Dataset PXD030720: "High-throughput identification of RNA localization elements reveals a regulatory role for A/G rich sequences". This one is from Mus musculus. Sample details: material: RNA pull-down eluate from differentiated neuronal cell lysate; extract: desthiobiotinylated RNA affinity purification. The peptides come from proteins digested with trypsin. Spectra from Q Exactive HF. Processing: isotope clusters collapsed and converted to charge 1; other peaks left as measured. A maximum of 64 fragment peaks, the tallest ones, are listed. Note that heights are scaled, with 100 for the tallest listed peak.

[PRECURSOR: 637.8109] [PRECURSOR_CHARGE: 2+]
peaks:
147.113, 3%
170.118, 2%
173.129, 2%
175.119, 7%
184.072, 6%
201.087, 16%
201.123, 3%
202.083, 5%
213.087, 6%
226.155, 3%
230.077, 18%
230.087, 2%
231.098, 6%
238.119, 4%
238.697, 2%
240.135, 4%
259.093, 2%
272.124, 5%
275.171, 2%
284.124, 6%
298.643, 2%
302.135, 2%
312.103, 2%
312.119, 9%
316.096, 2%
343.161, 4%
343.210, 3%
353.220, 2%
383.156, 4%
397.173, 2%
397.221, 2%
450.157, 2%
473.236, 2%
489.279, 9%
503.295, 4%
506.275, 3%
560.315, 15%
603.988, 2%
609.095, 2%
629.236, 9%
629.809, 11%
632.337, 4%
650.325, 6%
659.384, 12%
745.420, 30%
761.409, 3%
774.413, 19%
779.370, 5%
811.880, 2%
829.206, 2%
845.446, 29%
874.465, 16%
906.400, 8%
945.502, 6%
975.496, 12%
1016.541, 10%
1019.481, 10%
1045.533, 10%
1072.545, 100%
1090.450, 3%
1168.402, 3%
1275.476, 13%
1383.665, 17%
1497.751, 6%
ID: EEAAEIEQTVR - 90%
Modifications: none | Monoisotopic mass: 1273.6150 Da | Precursor mass error: -6.1 ppm | Intensity explained: 19% | Cleavages seen: 7 of 10 | Taxon: Mus musculus | Precursor neutral mass: 1273.607 Da | Stretches of unproven order: Q8-V10
Fragment assignments:
745.420 y6
874.465 y7
1016.541 y9
312.119 b3-18
175.119 y1
945.502 y8
231.098 a2
383.156 b4-18
632.337 y5
503.295 y4
259.093 b2
302.135 a3